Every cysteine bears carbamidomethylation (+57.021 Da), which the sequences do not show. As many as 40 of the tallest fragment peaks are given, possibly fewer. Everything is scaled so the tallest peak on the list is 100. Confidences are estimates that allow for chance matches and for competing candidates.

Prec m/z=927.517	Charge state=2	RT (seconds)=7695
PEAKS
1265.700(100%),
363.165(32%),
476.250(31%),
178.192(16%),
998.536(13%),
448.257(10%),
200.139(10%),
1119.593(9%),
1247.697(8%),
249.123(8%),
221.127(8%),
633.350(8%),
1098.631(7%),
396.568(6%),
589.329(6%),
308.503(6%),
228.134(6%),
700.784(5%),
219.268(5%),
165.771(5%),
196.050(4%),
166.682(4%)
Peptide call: TFNLIPAVGLNVHSMLK (90%)
Monoisotopic mass: 1853.0233 Da
Matched intensity: 78%
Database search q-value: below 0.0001
From protein: Large ribosomal subunit protein uL4m (MRPL4, Q9BYD3)
Location: 239-255
Stretches of unproven order: T1-F2, P6-V8, G9-K17
Assignments: int(NL-CO) at 200.139; a2 at 221.127; int(NL) at 228.134; b2 at 249.123; b3 at 363.165; a4 at 448.257; b4 at 476.250; b5 at 589.329; y12 2+ at 633.350; y9 at 998.536; y12-H2O at 1247.697; y12 at 1265.700

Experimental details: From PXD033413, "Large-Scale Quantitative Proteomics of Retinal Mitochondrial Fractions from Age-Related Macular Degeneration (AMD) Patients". Organism: Homo sapiens. The proteins had been digested by trypsin. Measured on Orbitrap Fusion Lumos.